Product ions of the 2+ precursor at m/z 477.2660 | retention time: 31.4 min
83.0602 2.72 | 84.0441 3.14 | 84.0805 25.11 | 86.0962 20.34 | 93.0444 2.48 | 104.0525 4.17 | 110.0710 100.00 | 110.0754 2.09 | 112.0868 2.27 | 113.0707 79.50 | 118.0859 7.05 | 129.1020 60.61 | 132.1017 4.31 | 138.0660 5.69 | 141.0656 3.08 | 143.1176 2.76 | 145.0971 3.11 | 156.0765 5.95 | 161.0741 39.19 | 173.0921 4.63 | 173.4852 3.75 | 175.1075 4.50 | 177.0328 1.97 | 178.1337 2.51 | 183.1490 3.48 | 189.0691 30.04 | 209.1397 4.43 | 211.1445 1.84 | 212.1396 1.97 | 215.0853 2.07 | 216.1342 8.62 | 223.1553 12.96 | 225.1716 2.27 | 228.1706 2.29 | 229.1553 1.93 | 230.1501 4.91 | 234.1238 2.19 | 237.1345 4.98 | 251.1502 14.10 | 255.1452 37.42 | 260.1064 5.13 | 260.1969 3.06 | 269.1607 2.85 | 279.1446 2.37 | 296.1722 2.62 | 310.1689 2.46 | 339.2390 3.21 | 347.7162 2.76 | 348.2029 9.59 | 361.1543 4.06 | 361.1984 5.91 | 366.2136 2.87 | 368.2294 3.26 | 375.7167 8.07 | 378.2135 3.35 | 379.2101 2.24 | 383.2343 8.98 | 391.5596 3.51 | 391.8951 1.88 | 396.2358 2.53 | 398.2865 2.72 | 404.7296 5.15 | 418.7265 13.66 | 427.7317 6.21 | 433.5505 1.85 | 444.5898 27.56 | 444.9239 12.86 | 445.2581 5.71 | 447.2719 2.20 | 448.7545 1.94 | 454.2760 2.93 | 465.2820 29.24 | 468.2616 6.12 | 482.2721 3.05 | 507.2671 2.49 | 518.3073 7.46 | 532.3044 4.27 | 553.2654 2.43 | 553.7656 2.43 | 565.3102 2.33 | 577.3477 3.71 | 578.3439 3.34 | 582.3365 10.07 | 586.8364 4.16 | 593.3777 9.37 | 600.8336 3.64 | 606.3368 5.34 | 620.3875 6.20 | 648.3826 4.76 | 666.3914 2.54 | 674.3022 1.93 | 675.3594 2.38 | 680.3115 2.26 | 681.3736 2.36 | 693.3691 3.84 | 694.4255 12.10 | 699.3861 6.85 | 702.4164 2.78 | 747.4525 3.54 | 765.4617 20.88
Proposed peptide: GMATKPLHV, 99%
Modified residues: none | Precursor error: +1.1 ppm | Intensity explained: 50% | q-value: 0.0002 | Protein: NGFI-A-binding protein 2 (NAB2, Q15742) | Protein positions: 88-96 | Taxon: Homo sapiens
Peak identities: Imm-K-NH3 (84.08) | Imm-L/I (86.10) | Imm-M (104.05) | Imm-H (110.07) | y1 (118.09) | internal AT-CO (145.10) | a2 (161.07) | internal AT (173.09) | internal PL-CO (183.15) | b2 (189.07) | internal PL (211.14) | internal TK-H2O (212.14) | internal TK (230.15) | y2-H2O (237.13) | y2 (255.15) | b3 (260.11) | internal KPL (339.24) | y6^2 (347.72) | internal PLH (348.20) | b4 (361.15) | y3 (368.23) | y7^2 (383.23) | b8^2 (418.73) | y4-H2O (447.27) | y8^2 (448.75) | y4 (465.28) | parent-H2O^2 (468.26) | y5 (593.38) | b7-H2O (681.37) | y6 (694.43) | b7 (699.39) | y7-H2O (747.45) | y7 (765.46)
Probably mixed in: HLQAGVSKL/2 at m/z 476.78, with y1 (132.10) | b2 (251.15) | y2 (260.20) | b3 (379.21) | b5 (507.27) | b6 (606.34) | b7 (693.37) | y7 (702.42)

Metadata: Species of origin: Homo sapiens. The peptides were analyzed without enzymatic digestion. Run on Orbitrap Fusion, fragmented with HCD.